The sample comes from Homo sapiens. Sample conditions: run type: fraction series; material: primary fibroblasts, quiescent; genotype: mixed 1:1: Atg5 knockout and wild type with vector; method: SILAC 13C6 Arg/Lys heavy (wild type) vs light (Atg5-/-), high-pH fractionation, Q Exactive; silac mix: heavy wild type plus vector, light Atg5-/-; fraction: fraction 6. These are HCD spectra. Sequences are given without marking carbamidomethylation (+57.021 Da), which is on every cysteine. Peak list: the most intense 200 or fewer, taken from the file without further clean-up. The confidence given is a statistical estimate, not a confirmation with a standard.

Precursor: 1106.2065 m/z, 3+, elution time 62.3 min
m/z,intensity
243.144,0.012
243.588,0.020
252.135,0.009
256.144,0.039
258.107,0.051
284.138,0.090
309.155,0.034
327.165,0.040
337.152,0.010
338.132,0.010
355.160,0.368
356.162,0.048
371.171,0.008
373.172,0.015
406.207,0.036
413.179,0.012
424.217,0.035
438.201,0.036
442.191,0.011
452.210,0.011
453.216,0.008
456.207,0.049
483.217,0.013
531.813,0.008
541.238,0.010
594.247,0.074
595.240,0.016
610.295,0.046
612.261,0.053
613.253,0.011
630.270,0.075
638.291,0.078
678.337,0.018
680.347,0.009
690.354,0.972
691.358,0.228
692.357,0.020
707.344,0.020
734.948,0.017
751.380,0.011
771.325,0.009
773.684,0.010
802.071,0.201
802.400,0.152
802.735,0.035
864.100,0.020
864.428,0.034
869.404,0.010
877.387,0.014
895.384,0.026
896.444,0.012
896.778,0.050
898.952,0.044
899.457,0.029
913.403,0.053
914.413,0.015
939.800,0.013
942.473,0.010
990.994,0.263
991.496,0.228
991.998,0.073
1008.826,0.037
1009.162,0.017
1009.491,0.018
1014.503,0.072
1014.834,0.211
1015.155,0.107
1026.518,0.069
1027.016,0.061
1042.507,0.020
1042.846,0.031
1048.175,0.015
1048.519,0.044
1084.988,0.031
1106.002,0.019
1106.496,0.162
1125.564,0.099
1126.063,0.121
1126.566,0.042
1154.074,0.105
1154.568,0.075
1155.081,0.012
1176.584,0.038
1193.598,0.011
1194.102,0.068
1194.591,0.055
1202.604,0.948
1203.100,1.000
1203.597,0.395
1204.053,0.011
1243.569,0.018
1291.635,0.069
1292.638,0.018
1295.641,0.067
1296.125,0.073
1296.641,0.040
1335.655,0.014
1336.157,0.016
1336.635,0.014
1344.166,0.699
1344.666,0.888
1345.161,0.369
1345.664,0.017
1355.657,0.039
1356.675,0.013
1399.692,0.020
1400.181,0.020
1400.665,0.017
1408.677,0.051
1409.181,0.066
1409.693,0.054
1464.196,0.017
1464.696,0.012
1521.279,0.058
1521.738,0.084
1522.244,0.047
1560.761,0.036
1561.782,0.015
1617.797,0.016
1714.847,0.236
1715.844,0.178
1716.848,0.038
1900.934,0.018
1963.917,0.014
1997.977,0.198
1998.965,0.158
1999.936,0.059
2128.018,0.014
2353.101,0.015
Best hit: SSTPQEPWPGPTAPSPTSRPPWAVDPAFAER, 0.90
Formula: C150H218N40O46
Share of listed intensity explained: 74%
Backbone bonds with an ion: 15 of 30
From protein: PDZ and LIM domain protein 7 (PDLIM7, Q9NR12)
Taxon: Homo sapiens
Order taken from the database: P11-T12, P16-R19, P20-D25, P26-R31
Fragment annotation:
252.135  int. PGP
256.144  int. PW-CO
258.107  b3-H2O
284.138  int. PW
309.155  int. TPQ-H2O
327.165  int. TPQ
355.160  b4-H2O
356.162  b4-H2O isotope
373.172  b4
413.179  int. EPW
424.217  int. PGPTA
452.210  int. PQEP
456.207  int. TPQE
483.217  b5-H2O
541.238  int. QEPW
612.261  b6-H2O
613.253  b6-NH3
630.270  b6
638.291  int. PQEPW
678.337  y12^2+
690.354  y6
691.358  y6 isotope
692.357  y6 2nd isotope
895.384  b8-H2O
898.952  y16^2+
899.457  y16^2+ isotope
913.403  b8
914.413  b8 isotope
942.473  y17^2+
990.994  y18^2+
991.496  y18^2+ isotope
991.998  y18^2+ 2nd isotope
1014.503  y28^3+
1014.834  y28^3+ isotope
1026.518  y19^2+
1027.016  y19^2+ isotope
1048.175  y29^3+
1125.564  y21^2+
1126.063  y21^2+ isotope
1126.566  y21^2+ 2nd isotope
1154.074  y22^2+
1154.568  y22^2+ isotope
1193.598  y23-H2O^2+
1194.102  y23-NH3^2+
1202.604  y23^2+
1203.100  y23^2+ isotope
1203.597  y23^2+ 2nd isotope
1295.641  y24^2+
1335.655  y25-NH3^2+
1336.157  y25-NH3^2+ isotope
1344.166  y25^2+
1344.666  y25^2+ isotope
1345.161  y25^2+ 2nd isotope
1345.664  y25^2+ 3rd isotope
1355.657  y12
1399.692  y26-H2O^2+
1408.677  y26^2+
1409.181  y26^2+ isotope
1409.693  y26^2+ 2nd isotope
1464.196  y27-NH3^2+
1464.696  y27-NH3^2+ isotope